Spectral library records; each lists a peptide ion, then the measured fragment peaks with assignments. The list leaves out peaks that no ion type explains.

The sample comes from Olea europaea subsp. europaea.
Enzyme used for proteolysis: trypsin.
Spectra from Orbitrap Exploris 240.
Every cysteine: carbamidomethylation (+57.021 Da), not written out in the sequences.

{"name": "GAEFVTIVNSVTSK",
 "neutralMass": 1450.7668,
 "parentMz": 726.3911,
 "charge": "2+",
 "peaks": [[120.0811, 34, "F immonium"], [129.0656, 54, "b2"], [129.1018, 14, "y1-H2O"], [187.1454, 12, "internal-TI-CO"], [201.1238, 22, "internal-VT"], [215.1403, 12, "internal-TI"], [234.1459, 13, "y2"], [249.1239, 16, "internal-EF-CO"], [258.1096, 73, "b3"], [277.1166, 28, "internal-EF"], [335.1923, 20, "y3"], [405.1742, 15, "b4"], [521.2971, 21, "y5"], [618.3022, 12, "y6-NH3"], [635.3305, 18, "y6"], [734.4063, 44, "y7"], [847.4950, 24, "y8"], [948.5408, 100, "y9"], [1047.6079, 31, "y10"]]}
Certainty: firm, 99%

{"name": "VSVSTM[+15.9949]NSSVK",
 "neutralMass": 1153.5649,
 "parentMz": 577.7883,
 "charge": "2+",
 "peaks": [[129.1023, 12, "y1-H2O"], [130.0866, 8, "y1-NH3"], [147.1126, 22, "y1"], [159.1127, 84, "a2"], [169.0974, 14, "b2-H2O"], [187.1074, 68, "b2"], [189.0878, 4, "internal-ST"], [246.1803, 6, "y2"], [256.1306, 5, "internal-SVS-H2O"], [268.1654, 26, "b3-H2O"], [274.1400, 4, "internal-SVS"], [333.2133, 9, "y3"], [355.1997, 3, "b4-H2O"], [391.6882, 4, "y7²⁺"], [420.2454, 9, "y4"], [426.2023, 4, "y8-H2O²⁺"], [435.2052, 7, "y8²⁺"], [534.2885, 14, "y5"], [681.3211, 15, "y6"], [718.3724, 21, "y7-CH4SO"], [782.3689, 27, "y7"], [805.4058, 76, "y8-CH4SO"], [851.3907, 6, "y8-H2O"], [869.3997, 100, "y8"], [904.4688, 25, "y9-CH4SO"], [968.4734, 29, "y9"], [991.5060, 29, "y10-CH4SO"], [1037.4960, 7, "y10-H2O"], [1055.4996, 30, "y10"]]}
Certainty: firm, 99%

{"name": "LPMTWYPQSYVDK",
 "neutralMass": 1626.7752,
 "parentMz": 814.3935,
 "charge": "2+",
 "peaks": [[129.1020, 13, "y1-H2O"], [130.0862, 10, "y1-NH3"], [136.0758, 30, "Y immonium"], [147.1129, 13, "y1"], [159.0917, 13, "W immonium"], [183.1490, 26, "a2"], [211.1436, 40, "b2"], [262.1406, 23, "y2"], [312.1371, 14, "internal-PMT-H2O"], [313.1501, 10, "internal-PQS"], [324.1729, 11, "b3-H2O"], [330.1477, 31, "internal-PMT"], [361.2023, 11, "y3"], [476.2147, 15, "internal-YPQS"], [516.2287, 14, "internal-PMTW"], [524.2753, 10, "y4"], [611.3016, 33, "y5"], [690.3111, 18, "internal-PQSYVD"], [749.3472, 14, "y12-NH3²⁺"], [836.4137, 100, "y7"], [999.4760, 36, "y8"], [1000.4805, 46, "y8 13C"], [1185.5532, 13, "y9"], [1286.6116, 22, "y10"], [1287.6041, 31, "y10 13C"]]}
Certainty: firm, 99%